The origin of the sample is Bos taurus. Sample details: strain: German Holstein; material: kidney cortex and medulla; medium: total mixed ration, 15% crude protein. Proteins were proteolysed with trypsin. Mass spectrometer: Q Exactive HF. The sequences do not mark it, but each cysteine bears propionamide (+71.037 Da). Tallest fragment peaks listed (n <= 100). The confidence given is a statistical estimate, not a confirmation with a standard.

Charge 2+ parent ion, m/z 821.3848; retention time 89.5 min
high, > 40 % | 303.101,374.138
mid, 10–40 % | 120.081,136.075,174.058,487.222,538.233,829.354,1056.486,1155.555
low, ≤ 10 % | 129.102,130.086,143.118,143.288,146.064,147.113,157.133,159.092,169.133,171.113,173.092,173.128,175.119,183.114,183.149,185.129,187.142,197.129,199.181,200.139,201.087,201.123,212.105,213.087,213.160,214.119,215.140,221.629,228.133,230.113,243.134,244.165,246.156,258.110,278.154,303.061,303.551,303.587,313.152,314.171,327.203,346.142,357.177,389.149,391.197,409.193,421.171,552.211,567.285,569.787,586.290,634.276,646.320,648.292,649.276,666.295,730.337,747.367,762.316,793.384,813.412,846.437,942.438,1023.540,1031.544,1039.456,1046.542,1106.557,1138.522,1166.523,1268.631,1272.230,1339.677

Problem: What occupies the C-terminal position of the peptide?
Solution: Lysine [K].

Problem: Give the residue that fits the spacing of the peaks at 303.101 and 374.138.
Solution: For a gap of 71.037, the match is alanine (A), with residue mass 71.037.

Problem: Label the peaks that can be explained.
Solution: y1 +K at 147.113 | y2 +M at 278.154 | y3 +M at 409.193 | y4 +E at 538.233 | y5 +Q at 666.295 | y6 +Y at 829.354 | y7 +L at 942.438 | y8 +N at 1056.486 | y9 +V at 1155.555 | y10 +I at 1268.631 | y11 +A at 1339.677 | b1 +[+42.0106]-M at 174.058 | b2 +E at 303.101 | b3 +A at 374.138 | b4 +I at 487.222 | b5 +V at 586.290 | b7 +NL at 813.412 | y1-H2O at 129.102 | y1-NH3 at 130.086 | y8-NH3 at 1039.456 | y9-NH3 at 1138.522 | a1 at 146.064 | a3 at 346.142 | internal-AI-CO at 157.133 | internal-EA-CO at 173.092 | internal-AI at 185.129 | internal-NL-CO at 200.139 | internal-EA at 201.087 | internal-IV at 213.160 | internal-VN at 214.119 | internal-NL at 228.133 | internal-QE-CO at 230.113 | internal-QE at 258.110 | internal-EAI at 314.171 | internal-IVN at 327.203 | internal-QEM at 389.149 | internal-NLY at 391.197 | internal-YQE at 421.171 | internal-YQEM at 552.211 | Imm-Y at 136.075

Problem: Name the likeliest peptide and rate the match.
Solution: [+42.0106]-MEAIVNLYQEMMK (confidence 99%)
Another precursor seems to contribute: QAADMILLDDNFASIVTGVEEGR (3+), giving y1 at 175.119 | y6 at 646.320 | y7 at 747.367 | y8 at 846.437 | y10 at 1046.542